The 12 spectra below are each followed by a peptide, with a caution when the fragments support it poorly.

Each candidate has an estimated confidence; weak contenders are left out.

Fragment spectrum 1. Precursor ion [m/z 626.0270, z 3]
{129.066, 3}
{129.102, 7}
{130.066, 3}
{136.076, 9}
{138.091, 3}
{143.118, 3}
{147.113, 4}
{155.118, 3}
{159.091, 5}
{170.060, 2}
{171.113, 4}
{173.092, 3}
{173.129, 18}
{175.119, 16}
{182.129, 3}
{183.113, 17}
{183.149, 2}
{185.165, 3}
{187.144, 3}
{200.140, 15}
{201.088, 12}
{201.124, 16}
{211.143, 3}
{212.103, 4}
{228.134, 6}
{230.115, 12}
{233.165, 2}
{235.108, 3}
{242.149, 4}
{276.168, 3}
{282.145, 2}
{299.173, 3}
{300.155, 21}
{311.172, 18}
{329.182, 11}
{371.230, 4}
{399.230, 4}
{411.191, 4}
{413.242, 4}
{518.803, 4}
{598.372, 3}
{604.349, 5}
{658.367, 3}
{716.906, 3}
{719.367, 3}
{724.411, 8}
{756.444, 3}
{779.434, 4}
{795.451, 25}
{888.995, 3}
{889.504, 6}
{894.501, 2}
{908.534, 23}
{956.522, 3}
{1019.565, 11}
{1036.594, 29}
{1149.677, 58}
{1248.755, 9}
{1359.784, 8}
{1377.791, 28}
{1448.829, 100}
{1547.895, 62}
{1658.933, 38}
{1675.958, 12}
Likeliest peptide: VTQVAEVLQLAH(+57.02)LLER (moderate, 65%); VTQVAEVLQLAHLLE(+57.02)R (very low, 10%)
Too few site-determining ions to place the modification firmly.
Fragment assignments (best match):
y1: 175.119
y5: 724.411
y6: 795.451
y7: 908.534
y8: 1036.594
y8++: 518.803
y9: 1149.677
y10: 1248.755
y11: 1377.791
y12: 1448.829
y13: 1547.895
y14: 1675.958
b2: 201.124
b3: 329.182
y8-NH3: 1019.565
y11-H2O: 1359.784
y14-NH3: 1658.933
b2-H2O: 183.113
b3-H2O: 311.172
a2: 173.129
int VA-CO: 143.118
int VA: 171.113
int AE-CO: 173.092
int QV-CO: 200.140
int AE: 201.088
int TQ-H2O: 212.103
int QV: 228.134
int TQ: 230.115
int LQ: 242.149
int VAE-H2O: 282.145
int QVA: 299.173
int VAE: 300.155
int VAEV: 399.230
int AEVL: 413.242

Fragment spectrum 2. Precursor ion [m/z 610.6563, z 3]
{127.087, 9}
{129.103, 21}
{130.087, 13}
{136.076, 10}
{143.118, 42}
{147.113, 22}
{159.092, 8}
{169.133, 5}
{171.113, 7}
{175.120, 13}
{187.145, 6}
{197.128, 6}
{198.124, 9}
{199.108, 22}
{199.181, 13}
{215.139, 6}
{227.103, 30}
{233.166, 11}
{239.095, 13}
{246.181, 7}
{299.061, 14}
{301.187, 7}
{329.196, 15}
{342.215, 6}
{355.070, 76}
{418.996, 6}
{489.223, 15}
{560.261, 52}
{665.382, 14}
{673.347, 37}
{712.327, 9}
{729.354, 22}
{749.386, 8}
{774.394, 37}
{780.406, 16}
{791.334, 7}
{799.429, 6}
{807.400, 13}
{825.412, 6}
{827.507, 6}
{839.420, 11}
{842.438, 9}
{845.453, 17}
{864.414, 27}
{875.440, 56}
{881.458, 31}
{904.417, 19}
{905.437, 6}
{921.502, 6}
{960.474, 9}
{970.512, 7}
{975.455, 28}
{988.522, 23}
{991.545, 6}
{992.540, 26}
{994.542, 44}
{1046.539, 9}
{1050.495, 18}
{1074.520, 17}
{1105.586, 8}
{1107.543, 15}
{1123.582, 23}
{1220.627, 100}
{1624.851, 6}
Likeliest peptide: AVK(+43.01)SENGLLTTIAC(+57.02)GPR (high, 90%)
PTMs: carbamylation on K3 and carbamidomethylation on C14
Molecular formula: C76H132N24O26S
Theoretical neutral mass: 1828.9465 Da
Precursor mass error: +0.3 ppm
Explained intensity: 31%
Fragment assignments:
y1: 175.120
y3: 329.196
y4: 489.223
y5: 560.261
y6: 673.347
y7: 774.394
y8: 875.440
y9: 988.522
b2: 171.113
b3: 342.215
b7: 729.354
b8: 842.438
y9-H2O: 970.512
b7-NH3: 712.327
b8-NH3: 825.412
a2: 143.118

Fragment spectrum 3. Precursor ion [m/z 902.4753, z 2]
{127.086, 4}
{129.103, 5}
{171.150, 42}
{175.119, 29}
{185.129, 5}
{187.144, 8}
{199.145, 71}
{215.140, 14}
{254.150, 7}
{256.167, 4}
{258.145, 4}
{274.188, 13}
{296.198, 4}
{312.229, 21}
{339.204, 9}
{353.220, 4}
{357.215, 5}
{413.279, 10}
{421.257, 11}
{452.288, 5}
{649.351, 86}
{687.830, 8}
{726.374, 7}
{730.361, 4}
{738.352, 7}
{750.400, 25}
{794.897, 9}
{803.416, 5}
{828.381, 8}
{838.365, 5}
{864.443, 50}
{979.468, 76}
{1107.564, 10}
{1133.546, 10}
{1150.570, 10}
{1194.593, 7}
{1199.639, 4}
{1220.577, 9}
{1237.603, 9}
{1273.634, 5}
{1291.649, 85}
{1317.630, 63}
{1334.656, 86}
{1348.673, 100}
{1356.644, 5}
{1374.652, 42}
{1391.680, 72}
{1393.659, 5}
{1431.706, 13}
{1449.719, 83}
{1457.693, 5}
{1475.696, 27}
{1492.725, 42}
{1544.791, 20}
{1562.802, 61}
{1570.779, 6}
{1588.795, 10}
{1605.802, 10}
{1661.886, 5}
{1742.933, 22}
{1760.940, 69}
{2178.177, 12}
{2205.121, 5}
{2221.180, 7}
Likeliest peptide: VVLTGPSK(+43.01)DNTPMFVR (high, 90%)
PTMs: carbamylation on K8
Molecular formula: C79H130N22O24S
Theoretical neutral mass: 1802.9349 Da
Precursor mass error: +0.6 ppm
Explained intensity: 59%
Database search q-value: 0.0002
Fragment assignments:
y1: 175.119
y2: 274.188
y3: 421.257
y5: 649.351
y6: 750.400
y7: 864.443
y8: 979.468
y9: 1150.570
y10: 1237.603
y11: 1334.656
y12: 1391.680
y13: 1492.725
y14: 1605.802
y14++: 803.416
b2: 199.145
b3: 312.229
b4: 413.279
y9-NH3: 1133.546
y10-NH3: 1220.577
y11-NH3: 1317.630
y12-NH3: 1374.652
y12-NH3++: 687.830
y13-NH3: 1475.696
y13-NH3++: 738.352
y14-NH3: 1588.795
y14-NH3++: 794.897
b5-H2O: 452.288
a2: 171.150
int LT-CO: 187.144
int LT: 215.140

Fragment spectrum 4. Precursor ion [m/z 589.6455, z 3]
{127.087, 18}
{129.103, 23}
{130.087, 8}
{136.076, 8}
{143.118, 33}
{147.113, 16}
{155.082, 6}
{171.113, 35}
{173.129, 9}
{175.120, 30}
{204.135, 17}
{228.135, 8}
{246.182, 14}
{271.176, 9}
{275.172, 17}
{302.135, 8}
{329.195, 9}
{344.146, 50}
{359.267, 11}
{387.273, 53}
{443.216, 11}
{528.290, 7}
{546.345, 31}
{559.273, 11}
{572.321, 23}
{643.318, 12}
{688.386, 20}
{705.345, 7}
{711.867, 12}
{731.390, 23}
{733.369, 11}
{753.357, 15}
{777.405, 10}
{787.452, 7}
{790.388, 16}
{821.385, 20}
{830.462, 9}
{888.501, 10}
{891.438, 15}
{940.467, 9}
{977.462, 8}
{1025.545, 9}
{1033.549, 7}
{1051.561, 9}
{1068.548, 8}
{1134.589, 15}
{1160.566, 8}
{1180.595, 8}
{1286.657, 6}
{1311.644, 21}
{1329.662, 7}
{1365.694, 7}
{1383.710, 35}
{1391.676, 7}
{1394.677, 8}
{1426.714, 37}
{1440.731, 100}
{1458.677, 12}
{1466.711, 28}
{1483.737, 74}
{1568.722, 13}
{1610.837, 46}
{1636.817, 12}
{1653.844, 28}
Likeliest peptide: none found

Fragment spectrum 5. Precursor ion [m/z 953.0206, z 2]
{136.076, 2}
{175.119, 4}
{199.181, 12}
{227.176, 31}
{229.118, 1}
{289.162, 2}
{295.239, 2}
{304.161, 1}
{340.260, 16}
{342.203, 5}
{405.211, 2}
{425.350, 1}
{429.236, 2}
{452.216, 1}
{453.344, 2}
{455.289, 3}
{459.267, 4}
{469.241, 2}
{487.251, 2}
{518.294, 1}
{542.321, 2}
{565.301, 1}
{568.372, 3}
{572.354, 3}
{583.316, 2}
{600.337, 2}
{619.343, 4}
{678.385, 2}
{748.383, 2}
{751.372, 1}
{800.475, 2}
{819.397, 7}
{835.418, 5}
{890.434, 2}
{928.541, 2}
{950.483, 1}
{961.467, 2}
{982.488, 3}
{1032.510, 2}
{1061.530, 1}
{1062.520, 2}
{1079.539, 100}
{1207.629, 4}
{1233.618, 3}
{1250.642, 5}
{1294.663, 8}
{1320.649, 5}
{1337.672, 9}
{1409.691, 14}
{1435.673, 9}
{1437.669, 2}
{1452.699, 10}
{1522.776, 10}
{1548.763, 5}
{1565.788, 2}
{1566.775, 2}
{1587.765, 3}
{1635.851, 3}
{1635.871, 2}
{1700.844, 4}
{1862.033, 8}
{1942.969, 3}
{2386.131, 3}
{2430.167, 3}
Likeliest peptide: ILIIDSK(+43.01)PFSETLTER (high, 90%)
PTMs: carbamylation on K7
Molecular formula: C85H141N21O28
Theoretical neutral mass: 1904.0255 Da
Precursor mass error: +0.6 ppm
Explained intensity: 70%
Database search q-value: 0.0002
Fragment assignments:
y1: 175.119
y2: 304.161
y3: 405.211
y4: 518.294
y5: 619.343
y6: 748.383
y7: 835.418
y8: 982.488
y9: 1079.539
y10: 1250.642
y11: 1337.672
y12: 1452.699
y13: 1565.788
b2: 227.176
b3: 340.260
b4: 453.344
b5: 568.372
y9-H2O: 1061.530
y9-NH3: 1062.520
y10-NH3: 1233.618
y11-NH3: 1320.649
y12-NH3: 1435.673
y13-NH3: 1548.763
a2: 199.181
a4: 425.350
int ID: 229.118
int IID: 342.203
int IIDS: 429.236
int LIID: 455.289
int IDSK(+43.01): 487.251
y13 isotope: 1566.775

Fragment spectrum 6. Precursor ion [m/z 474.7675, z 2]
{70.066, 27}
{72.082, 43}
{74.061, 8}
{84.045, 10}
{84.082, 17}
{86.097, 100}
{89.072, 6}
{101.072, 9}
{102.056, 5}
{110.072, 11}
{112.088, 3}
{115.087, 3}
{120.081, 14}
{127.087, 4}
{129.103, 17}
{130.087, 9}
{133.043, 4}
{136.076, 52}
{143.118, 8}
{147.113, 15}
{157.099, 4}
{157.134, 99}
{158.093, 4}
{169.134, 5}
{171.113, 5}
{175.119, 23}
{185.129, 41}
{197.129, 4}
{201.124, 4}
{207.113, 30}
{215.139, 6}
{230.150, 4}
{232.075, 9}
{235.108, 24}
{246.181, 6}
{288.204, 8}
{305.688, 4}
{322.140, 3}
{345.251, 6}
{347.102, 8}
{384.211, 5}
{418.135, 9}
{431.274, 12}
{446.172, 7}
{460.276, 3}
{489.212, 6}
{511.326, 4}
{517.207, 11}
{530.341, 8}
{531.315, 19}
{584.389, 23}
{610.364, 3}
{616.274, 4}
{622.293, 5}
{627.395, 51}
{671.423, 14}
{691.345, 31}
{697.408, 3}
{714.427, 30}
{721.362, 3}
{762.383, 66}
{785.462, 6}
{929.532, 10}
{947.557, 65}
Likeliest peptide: YASPAK(+43.01)LR (high, 90%)
PTMs: carbamylation on K6
Molecular formula: C42H69N13O12
Theoretical neutral mass: 947.5189 Da
Precursor mass error: +1.7 ppm
Explained intensity: 35%
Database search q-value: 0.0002
Fragment assignments:
y1: 175.119
y2: 288.204
y4: 530.341
y5: 627.395
y6: 714.427
y7: 785.462
b2: 235.108
b3: 322.140
y1-NH3: 158.093
y5-NH3: 610.364
y5-NH3++: 305.688
a2: 207.113
imm. P: 70.066
imm. L/I: 86.097
imm. R-NH3: 112.088
imm. Y: 136.076

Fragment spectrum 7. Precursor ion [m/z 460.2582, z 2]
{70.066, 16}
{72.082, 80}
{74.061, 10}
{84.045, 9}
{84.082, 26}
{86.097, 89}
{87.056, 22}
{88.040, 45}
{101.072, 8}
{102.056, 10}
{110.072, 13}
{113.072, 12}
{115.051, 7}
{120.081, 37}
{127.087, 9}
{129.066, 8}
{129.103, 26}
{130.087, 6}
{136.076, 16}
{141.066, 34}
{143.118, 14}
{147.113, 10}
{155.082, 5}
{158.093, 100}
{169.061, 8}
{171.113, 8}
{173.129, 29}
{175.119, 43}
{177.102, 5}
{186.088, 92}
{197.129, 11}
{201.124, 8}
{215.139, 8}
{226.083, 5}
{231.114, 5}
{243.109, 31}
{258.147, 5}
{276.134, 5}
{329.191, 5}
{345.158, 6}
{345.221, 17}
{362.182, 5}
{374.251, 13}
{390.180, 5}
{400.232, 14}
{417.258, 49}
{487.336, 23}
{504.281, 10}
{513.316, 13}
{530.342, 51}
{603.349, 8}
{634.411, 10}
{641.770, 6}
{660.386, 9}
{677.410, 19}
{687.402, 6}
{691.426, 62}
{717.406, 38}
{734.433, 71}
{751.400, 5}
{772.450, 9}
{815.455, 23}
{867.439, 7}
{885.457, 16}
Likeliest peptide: NAGFIAK(+43.01)R (high, 90%)
PTMs: carbamylation on K7
Molecular formula: C40H66N14O11
Theoretical neutral mass: 918.5035 Da
Precursor mass error: -1.8 ppm
Explained intensity: 53%
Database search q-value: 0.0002
Fragment assignments:
y1: 175.119
y3: 417.258
y4: 530.342
y5: 677.410
y6: 734.433
b2: 186.088
b3: 243.109
b4: 390.180
y2-NH3: 329.191
y3-NH3: 400.232
y4-NH3: 513.316
y5-NH3: 660.386
y6-NH3: 717.406
b2-NH3: 169.061
b3-NH3: 226.083
a1: 87.056
a2: 158.093
a4: 362.182
int AG-CO: 101.072
int AG: 129.066
int AGF: 276.134
imm. L/I: 86.097
imm. F: 120.081

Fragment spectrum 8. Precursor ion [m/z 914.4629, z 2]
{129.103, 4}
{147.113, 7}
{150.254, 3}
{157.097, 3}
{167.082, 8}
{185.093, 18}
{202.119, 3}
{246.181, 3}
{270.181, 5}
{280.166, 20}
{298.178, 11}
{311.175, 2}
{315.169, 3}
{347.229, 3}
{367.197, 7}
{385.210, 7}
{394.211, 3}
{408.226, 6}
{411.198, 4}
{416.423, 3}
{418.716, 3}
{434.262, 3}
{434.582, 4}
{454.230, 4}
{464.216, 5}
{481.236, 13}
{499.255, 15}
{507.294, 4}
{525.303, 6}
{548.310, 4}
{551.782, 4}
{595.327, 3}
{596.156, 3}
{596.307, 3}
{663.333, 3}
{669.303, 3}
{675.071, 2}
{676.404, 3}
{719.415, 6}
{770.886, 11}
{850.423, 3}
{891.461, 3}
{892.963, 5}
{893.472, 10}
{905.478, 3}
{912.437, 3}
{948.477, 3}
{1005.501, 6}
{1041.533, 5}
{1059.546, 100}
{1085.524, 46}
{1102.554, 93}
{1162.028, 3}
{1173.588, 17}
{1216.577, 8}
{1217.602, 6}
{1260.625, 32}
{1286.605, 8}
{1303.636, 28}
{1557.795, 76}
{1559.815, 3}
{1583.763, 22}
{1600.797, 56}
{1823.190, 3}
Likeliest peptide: AGVPSISNPGGGDK(+43.01)NSTVK (high, 90%)
PTMs: carbamylation on K14
Molecular formula: C75H126N24O29
Theoretical neutral mass: 1826.9123 Da
Precursor mass error: -0.6 ppm
Explained intensity: 53%
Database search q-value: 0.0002
Fragment assignments:
y1: 147.113
y2: 246.181
y3: 347.229
y4: 434.262
y5: 548.310
y6: 719.415
y8: 891.461
y9: 948.477
y10: 1005.501
y11: 1102.554
y11++: 551.782
y12: 1216.577
y13: 1303.636
y16: 1600.797
y17++: 850.423
b6: 525.303
y1-H2O: 129.103
y11-NH3: 1085.524
y13-NH3: 1286.605
y16-NH3: 1583.763
b5-H2O: 394.211
b6-H2O: 507.294
int GV: 157.097
int PS-H2O: 167.082
int PS: 185.093
int PSI-H2O: 280.166
int PSI: 298.178
int ISN: 315.169
int PSIS: 385.210
int PSISN: 499.255
int PSISNP: 596.307

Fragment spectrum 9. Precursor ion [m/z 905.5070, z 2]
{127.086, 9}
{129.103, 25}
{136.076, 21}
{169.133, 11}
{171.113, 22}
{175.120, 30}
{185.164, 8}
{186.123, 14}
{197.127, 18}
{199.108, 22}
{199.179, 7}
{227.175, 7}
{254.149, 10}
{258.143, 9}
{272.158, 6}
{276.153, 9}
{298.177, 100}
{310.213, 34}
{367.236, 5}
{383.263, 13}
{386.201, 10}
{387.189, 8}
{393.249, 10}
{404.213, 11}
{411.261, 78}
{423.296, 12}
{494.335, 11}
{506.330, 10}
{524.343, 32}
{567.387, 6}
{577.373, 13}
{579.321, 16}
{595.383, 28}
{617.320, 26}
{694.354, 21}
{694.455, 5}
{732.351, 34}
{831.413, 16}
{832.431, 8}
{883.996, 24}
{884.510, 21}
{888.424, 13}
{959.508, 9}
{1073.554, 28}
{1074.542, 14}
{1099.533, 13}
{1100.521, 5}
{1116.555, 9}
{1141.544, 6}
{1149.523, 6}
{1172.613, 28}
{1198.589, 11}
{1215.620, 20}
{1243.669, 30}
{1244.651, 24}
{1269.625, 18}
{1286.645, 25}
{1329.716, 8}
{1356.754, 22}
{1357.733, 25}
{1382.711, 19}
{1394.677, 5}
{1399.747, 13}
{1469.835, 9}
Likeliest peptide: TPVILAVNK(+43.01)VDNVQEK (high, 85%)
PTMs: carbamylation on K9
Molecular formula: C79H136N22O26
Theoretical neutral mass: 1808.9996 Da
Precursor mass error: -0.1 ppm
Explained intensity: 64%
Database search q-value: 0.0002
Fragment assignments:
y2: 276.153
y3: 404.213
y5: 617.320
y6: 732.351
y7: 831.413
y9: 1116.555
y10: 1215.620
y11: 1286.645
y12: 1399.747
b2: 199.108
b3: 298.177
b4: 411.261
b5: 524.343
b6: 595.383
b7: 694.455
b15++: 832.431
y1-H2O: 129.103
y2-H2O: 258.143
y3-H2O: 386.201
y3-NH3: 387.189
y9-NH3: 1099.533
y10-NH3: 1198.589
y11-NH3: 1269.625
y12-NH3: 1382.711
b4-H2O: 393.249
b5-H2O: 506.330
b6-H2O: 577.373
a2: 171.113
a4: 383.263
a6: 567.387
int PV-CO: 169.133
int PV: 197.127
int IL-CO: 199.179
int IL: 227.175
int PVI: 310.213
int PVIL: 423.296
int PVILA: 494.335
y9-NH3 isotope: 1100.521

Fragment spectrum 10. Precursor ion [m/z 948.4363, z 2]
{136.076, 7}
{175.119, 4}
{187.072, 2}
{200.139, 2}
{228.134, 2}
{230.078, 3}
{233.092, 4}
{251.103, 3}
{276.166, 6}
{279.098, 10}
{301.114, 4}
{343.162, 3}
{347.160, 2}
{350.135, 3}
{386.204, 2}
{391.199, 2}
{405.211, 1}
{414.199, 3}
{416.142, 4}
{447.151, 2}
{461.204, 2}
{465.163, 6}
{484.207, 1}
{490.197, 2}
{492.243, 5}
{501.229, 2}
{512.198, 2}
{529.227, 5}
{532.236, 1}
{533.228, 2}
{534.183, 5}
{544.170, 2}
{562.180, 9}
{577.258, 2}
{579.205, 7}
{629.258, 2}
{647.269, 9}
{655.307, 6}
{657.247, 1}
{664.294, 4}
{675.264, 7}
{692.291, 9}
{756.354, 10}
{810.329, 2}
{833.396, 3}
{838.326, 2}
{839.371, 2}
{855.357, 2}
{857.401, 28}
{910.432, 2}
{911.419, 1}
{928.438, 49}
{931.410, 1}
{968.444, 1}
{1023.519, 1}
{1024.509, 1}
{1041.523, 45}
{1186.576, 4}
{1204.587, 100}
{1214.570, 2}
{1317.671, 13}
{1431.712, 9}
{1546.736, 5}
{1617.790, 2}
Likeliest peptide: YDAN(+0.98)NIYLATTYSETR (very high, 99%)
PTMs: deamidation on N4
Molecular formula: C83H122N20O31
Theoretical neutral mass: 1894.8585 Da
Precursor mass error: -0.2 ppm
Explained intensity: 87%
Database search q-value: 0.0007
Fragment assignments:
y1: 175.119
y2: 276.166
y3: 405.211
y4: 492.243
y5: 655.307
y6: 756.354
y7: 857.401
y8: 928.438
y9: 1041.523
y10: 1204.587
y11: 1317.671
y12: 1431.712
y13: 1546.736
y14: 1617.790
b2: 279.098
b3: 350.135
b4: 465.163
b5: 579.205
b6: 692.291
b7: 855.357
b8: 968.444
y8-H2O: 910.432
y8-NH3: 911.419
y9-H2O: 1023.519
y10-H2O: 1186.576
b4-H2O: 447.151
b5-NH3: 562.180
b6-NH3: 675.264
b7-NH3: 838.326
a2: 251.103
a6: 664.294
int DA: 187.072
int NI-CO: 200.139
int NI: 228.134
int N(+0.98)N: 230.078
int AN(+0.98)N: 301.114
int N(+0.98)NI: 343.162
int NIY: 391.199
int AN(+0.98)NI: 414.199
int DAN(+0.98)N: 416.142
imm. Y: 136.076
y9-H2O isotope: 1024.509

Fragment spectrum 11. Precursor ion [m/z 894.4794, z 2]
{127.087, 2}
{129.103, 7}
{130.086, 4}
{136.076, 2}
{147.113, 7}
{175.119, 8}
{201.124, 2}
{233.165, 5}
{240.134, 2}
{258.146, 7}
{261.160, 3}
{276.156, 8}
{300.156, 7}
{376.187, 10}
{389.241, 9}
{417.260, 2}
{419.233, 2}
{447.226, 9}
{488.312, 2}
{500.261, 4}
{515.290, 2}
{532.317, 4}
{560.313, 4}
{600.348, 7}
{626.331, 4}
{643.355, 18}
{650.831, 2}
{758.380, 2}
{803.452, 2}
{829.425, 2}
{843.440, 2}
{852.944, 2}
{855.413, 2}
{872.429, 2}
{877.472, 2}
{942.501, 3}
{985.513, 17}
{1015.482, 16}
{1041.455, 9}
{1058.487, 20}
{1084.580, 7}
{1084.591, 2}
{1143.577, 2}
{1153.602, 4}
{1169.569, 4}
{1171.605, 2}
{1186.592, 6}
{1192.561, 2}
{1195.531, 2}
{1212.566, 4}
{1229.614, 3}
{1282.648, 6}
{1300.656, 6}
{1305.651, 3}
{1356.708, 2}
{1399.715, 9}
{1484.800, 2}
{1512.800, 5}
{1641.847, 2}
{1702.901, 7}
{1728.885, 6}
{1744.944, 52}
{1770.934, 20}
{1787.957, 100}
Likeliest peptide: RGK(+43.01)DLGSLDVSEVIEK (high, 85%)
PTMs: carbamylation on K3
Molecular formula: C75H130N22O28
Theoretical neutral mass: 1786.9425 Da
Precursor mass error: +1.0 ppm
Explained intensity: 44%
Fragment assignments:
y1: 147.113
y2: 276.156
y3: 389.241
y4: 488.312
y7: 803.452
b4: 500.261
b9: 985.513
b10: 1084.580
b11: 1171.605
b12: 1300.656
b12++: 650.831
b13: 1399.715
b14: 1512.800
b15: 1641.847
y1-H2O: 129.103
y1-NH3: 130.086
y2-H2O: 258.146
b11-H2O: 1153.602
b12-H2O: 1282.648
a14: 1484.800
prec: 1787.957

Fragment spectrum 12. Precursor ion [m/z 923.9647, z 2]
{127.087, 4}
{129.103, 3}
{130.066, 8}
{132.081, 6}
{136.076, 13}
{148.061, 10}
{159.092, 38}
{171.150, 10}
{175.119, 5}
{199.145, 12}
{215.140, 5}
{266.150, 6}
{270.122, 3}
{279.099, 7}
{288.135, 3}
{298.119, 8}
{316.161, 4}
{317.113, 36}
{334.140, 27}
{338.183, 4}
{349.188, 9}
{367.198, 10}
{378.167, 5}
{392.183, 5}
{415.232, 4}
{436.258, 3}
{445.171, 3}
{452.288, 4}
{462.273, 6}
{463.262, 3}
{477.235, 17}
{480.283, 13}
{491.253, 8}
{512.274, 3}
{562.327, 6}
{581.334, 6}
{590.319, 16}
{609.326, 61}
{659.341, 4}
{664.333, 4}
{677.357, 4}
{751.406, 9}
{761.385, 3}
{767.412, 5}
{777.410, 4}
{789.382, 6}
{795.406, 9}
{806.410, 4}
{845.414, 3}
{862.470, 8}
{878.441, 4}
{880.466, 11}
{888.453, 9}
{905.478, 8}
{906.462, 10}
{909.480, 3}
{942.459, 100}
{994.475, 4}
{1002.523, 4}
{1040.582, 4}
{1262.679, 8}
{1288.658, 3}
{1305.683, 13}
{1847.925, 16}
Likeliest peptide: unknown

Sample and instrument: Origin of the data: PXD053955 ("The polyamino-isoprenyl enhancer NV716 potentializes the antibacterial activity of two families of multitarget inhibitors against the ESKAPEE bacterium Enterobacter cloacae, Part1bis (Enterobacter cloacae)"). Taxon: Enterobacter cloacae. Proteins were cut into peptides with trypsin. MS used: Q Exactive Plus. These are deconvoluted peaks, so an ion of higher charge, the precursor included, can appear at its 1+ m/z.